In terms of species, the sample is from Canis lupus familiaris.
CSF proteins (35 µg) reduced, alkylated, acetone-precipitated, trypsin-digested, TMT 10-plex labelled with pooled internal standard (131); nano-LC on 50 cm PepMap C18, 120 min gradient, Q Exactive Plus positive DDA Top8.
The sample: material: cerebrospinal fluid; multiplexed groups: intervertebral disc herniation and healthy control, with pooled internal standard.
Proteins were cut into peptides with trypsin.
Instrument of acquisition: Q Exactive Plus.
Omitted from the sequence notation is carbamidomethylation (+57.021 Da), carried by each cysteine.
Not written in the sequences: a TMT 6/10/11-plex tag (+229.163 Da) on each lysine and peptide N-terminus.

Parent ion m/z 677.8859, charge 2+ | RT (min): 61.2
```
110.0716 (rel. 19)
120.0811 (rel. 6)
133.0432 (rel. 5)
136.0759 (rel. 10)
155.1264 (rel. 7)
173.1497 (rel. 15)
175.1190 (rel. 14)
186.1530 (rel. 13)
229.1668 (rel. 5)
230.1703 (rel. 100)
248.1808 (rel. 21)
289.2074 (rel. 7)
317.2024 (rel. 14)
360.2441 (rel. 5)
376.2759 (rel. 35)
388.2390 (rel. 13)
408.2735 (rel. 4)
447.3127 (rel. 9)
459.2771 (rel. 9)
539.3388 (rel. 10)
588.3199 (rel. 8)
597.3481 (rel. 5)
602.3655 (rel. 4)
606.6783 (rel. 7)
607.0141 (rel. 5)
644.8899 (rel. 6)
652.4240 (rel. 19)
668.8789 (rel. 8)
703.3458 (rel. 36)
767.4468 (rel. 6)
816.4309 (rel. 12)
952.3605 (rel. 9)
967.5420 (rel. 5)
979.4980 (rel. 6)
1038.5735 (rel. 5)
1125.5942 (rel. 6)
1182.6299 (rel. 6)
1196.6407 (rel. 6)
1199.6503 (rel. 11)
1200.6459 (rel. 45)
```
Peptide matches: {"SAAEDLYK": "99%"}
Mods: only the fixed ones; Theoretical neutral mass: 1353.7546 Da; Explained intensity: 56%; Bonds covered: 7 of 7; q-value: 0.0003; Protein: Apolipoprotein C-II (APOC2, P12278); Residues: 53-60; Precursor neutral mass: 1353.757 Da; Residues whose order the peaks leave open: none
Matched peaks:
```
110.0716 (rel. 19) unknown
120.0811 (rel. 6) unknown
133.0432 (rel. 5) unknown
136.0759 (rel. 10) imm. Y
155.1264 (rel. 7) unknown
173.1497 (rel. 15) unknown
175.1190 (rel. 14) unknown
186.1530 (rel. 13) unknown
229.1668 (rel. 5) unknown
230.1703 (rel. 100) cleaved tag
248.1808 (rel. 21) unknown
289.2074 (rel. 7) a1
317.2024 (rel. 14) b1
360.2441 (rel. 5) a2
376.2759 (rel. 35) y1
388.2390 (rel. 13) b2
408.2735 (rel. 4) unknown
447.3127 (rel. 9) unknown
459.2771 (rel. 9) b3
539.3388 (rel. 10) y2
588.3199 (rel. 8) b4
597.3481 (rel. 5) unknown
602.3655 (rel. 4) unknown
606.6783 (rel. 7) unknown
607.0141 (rel. 5) unknown
644.8899 (rel. 6) unknown
652.4240 (rel. 19) y3
668.8789 (rel. 8) prec-H2O²⁺
703.3458 (rel. 36) b5
767.4468 (rel. 6) y4
816.4309 (rel. 12) b6
952.3605 (rel. 9) unknown
967.5420 (rel. 5) unknown
979.4980 (rel. 6) b7
1038.5735 (rel. 5) y7
1125.5942 (rel. 6) unknown
1182.6299 (rel. 6) unknown
1196.6407 (rel. 6) unknown
1199.6503 (rel. 11) unknown
1200.6459 (rel. 45) unknown
```